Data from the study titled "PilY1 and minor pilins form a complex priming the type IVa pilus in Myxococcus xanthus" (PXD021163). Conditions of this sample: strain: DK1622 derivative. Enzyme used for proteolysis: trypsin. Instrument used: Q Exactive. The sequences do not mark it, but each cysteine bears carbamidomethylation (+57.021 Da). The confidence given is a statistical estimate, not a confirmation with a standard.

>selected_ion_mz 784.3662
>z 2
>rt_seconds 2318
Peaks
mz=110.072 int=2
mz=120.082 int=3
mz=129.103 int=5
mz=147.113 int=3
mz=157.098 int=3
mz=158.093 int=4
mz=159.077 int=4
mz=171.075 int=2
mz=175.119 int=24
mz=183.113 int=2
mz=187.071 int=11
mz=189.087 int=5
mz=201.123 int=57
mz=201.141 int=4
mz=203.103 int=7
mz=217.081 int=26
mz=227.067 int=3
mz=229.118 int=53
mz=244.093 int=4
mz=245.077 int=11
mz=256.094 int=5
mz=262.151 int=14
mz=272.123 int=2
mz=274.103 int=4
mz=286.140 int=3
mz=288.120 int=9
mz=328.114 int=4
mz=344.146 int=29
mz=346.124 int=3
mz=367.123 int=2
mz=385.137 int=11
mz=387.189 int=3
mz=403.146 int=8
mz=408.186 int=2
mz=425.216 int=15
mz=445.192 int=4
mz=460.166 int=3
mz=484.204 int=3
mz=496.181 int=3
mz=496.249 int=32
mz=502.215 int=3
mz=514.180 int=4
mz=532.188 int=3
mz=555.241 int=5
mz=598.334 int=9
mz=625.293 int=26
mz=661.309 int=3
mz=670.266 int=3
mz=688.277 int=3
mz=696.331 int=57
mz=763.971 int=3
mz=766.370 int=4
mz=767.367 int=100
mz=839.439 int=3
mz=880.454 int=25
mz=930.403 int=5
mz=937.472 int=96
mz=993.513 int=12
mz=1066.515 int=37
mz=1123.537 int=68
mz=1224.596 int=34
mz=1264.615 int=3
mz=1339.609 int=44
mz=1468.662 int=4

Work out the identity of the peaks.
* 175.119 = y_1 +R
* 262.151 = y_2 +S
* 425.216 = y_3 +Y
* 496.249 = y_4 +A
* 625.293 = y_5 +E
* 696.331 = y_6 +A
* 767.367 = y_7 +A
* 880.454 = y_8 +L
* 937.472 = y_9 +G
* 1066.515 = y_10 +E
* 1123.537 = y_11 +G
* 1339.609 = y_13 +DT
* 1468.662 = y_14 +E
* 229.118 = b_2 +VE
* 344.146 = b_3 +D
* 445.192 = b_4 +T
* 502.215 = b_5 +G
* 688.277 = b_7 +EG
* 158.093 = y_1-NH3
* 408.186 = y_3-NH3
* 661.309 = y_13-H2O++
* 484.204 = b_5-H2O
* 670.266 = b_7-H2O
* 201.123 = a_2
* 159.077 = int TG
* 187.071 = int GE
* 189.087 = int DT-CO
* 217.081 = int DT
* 227.067 = int ED-H2O
* 244.093 = int GEG
* 245.077 = int ED
* 256.094 = int DTG-H2O
* 272.123 = int AAE
* 274.103 = int DTG
* 288.120 = int TGE
* 328.114 = int EDT-H2O
* 346.124 = int EDT
* 403.146 = int EDTG

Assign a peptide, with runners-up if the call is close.
VEDTGEGLAAEAYSR [secure, 99%]

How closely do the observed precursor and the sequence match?
Against the calculated m/z of 784.3654, the error is +1.1 ppm.

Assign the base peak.
That peak, m/z 767.367, is y_7: the last 7 residues (AAEAYSR), charge 1+.

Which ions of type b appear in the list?
b2, b3, b4, b5 and b7.